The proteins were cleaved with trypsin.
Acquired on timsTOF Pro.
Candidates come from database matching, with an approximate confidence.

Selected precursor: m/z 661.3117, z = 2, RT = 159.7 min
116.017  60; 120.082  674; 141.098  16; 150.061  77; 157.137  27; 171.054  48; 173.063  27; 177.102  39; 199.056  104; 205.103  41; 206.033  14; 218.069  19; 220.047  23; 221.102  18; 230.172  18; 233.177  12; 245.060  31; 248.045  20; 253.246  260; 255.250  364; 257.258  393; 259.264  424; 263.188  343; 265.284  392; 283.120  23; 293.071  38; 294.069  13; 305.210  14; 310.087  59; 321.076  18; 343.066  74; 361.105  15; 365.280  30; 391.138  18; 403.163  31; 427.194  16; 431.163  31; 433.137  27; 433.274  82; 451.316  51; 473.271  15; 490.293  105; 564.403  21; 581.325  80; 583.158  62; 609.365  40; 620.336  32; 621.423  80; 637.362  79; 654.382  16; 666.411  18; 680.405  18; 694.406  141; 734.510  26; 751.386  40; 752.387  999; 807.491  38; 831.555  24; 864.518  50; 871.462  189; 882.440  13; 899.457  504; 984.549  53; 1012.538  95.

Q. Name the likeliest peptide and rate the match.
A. (+304.21)-QGFDFLC(+57.02)M, probability 0.99

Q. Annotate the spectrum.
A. b4+ at 752.387; imm F at 120.082; b5+ at 899.457; a5+ at 871.462; b2+ at 490.293; b6+ at 1012.538; b1+ at 433.274; b3+ at 637.362; y1+ at 150.061; y2+ at 310.087; a6+ at 984.549; a3+ at 609.365; b3-NH3+ at 620.336; b2-NH3+ at 473.271; b5-NH3+ at 882.440